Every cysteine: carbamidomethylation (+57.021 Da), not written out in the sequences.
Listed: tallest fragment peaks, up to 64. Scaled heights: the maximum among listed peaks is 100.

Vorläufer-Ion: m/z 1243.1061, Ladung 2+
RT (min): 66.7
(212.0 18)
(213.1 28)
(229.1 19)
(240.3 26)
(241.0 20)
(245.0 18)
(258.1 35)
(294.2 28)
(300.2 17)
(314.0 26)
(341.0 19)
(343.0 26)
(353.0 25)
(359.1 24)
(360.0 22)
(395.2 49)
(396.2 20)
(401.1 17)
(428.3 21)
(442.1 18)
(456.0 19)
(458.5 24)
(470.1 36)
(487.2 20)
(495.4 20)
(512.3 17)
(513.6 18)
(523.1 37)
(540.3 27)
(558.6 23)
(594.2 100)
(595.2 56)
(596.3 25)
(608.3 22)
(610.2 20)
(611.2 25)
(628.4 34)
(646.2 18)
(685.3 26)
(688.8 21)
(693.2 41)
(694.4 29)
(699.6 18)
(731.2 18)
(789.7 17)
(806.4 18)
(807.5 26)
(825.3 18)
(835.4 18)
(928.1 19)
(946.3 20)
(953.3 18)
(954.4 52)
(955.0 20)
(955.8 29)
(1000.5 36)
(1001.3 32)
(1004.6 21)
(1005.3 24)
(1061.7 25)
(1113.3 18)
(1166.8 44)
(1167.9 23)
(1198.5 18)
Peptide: ETEQSAADLDEETLFLVAQTFK 99%
Formula: C109H169N25O41; Calculated monoisotopic mass: 2484.1908 Da; Precursor error: +2.8 ppm; Bonds covered: 8 of 21; Protein: HTH-type transcriptional repressor CzrA (czrA, O31844); Species: Bacillus subtilis; Precursor neutral mass: 2484.198 Da
Identified fragments: 594.2 -> y5; 395.2 -> y3; 693.2 -> y6; 523.1 -> y4; 470.1 -> b4-H2O; 294.2 -> y2; 213.1 -> b2-H2O; 646.2 -> b6; 953.3 -> y8; 806.4 -> y7

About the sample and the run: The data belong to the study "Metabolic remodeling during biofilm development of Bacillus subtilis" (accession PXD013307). Organism of origin: Bacillus subtilis subsp. subtilis NCIB 3610 = ATCC 6051 = DSM 10. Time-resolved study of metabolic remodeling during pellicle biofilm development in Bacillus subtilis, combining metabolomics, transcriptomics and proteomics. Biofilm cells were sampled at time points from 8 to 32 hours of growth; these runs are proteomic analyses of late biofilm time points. The sample: strain: NCIB 3610; material: pellicle biofilm cells; time: 32 h. Digestion enzyme: trypsin. Fragmentation mode: HCD. The fragment scans are low resolution (about ±0.5 m/z).